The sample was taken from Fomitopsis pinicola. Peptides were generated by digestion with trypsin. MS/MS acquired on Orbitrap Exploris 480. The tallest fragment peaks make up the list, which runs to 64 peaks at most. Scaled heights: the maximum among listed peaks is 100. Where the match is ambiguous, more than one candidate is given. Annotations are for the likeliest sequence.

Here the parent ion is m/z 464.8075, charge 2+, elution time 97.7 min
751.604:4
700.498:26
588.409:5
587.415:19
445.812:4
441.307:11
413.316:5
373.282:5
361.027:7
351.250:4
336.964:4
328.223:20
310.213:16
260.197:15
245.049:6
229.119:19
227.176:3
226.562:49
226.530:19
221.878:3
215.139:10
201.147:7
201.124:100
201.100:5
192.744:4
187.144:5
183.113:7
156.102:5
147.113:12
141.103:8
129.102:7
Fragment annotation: 129.102: y1-H2O, 147.113: y1, 187.144: internal LT-CO, 201.124: a2, 215.139: internal LT, 227.176: internal LL, 229.119: b2, 260.197: y2, 310.213: internal LLT-H2O, 328.223: internal LLT, 373.282: y3, 441.307: internal LLTL, 587.415: y5, 700.498: y6
Peptide matches:
#1 DLLTLLLK: 0.70
#2 DLLTLLIK: 0.25
I/L variants: identical fragment masses.
Neutral mass: 927.600 Da